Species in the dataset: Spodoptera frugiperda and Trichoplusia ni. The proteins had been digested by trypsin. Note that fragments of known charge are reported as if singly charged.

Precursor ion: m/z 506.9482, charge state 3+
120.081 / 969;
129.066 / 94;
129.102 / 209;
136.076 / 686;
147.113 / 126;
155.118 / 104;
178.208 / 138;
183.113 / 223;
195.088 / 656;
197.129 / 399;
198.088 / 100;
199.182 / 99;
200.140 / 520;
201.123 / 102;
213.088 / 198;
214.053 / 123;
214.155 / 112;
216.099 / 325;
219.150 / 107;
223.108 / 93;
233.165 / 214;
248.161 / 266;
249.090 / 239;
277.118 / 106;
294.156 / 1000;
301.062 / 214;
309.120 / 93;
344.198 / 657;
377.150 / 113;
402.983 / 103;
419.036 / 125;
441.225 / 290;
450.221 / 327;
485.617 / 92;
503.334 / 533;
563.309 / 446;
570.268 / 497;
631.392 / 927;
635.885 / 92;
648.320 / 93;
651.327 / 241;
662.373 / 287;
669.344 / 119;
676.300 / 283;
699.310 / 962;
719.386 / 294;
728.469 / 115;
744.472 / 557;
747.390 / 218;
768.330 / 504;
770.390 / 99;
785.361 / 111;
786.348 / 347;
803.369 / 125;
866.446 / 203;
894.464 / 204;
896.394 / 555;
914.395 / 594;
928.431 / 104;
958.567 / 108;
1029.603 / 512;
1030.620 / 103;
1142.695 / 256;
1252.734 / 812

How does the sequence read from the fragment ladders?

For precursor m/z 506.9482 and charge 3+: neutral mass 1517.823 Da.

The y-ion series, read from the C-terminus, with a start of 19.018 (water plus a proton):
y1 147.113: +128.095 = K
y ion 503.334: +356.221 = residues left unassigned
y ion 631.392: +128.058 = Q
y ion 744.472: +113.080 = L/I
y ion 958.567: +214.095 = a gap that could be D + V
y ion 1029.603: +71.036 = A
y ion 1142.695: +113.092 = L/I
The last y ion falls 376.14 short of MH+, which corresponds to residues left unassigned

The b-ion series, read from the N-terminus, with a start of 1.007 (one proton):
b2 249.090: +248.083 = a gap that could be M(+15.99) + T
b3 377.150: +128.060 = Q
b ion 676.300: +299.150 = a gap that could be L/I + W

Between the cleavages of b 676.300 and y 958.567, by the precursor mass: 115.03 = D
Between the cleavages of b 676.300 and y 744.472, by the precursor mass: 99.07 = V

Result: [248.083 Da]QLADVLQ[356.221 Da]K, incomplete where a mass is shown. Each L may be isoleucine.

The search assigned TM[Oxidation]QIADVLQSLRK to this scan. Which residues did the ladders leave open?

TM[Oxidation] weighs 248.083, for the gap of 248.083.
SLR weighs 356.217, for the gap of 356.221.
Calculated mass 1517.824 Da; observed 1517.823 Da.

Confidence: 99%
Assignments: 147.11 y1 | 503.33 y4 | 631.39 y5 | 744.47 y6 | 958.57 y8 | 1029.60 y9 | 1142.70 y10 | 635.89 y11^2 | 249.09 b2 | 377.15 b3 | 676.30 b6 | 129.10 y1-H2O | 200.14 y3-NH3^2 | 1252.73 y11-H2O | 485.62 prec-CH4SO^3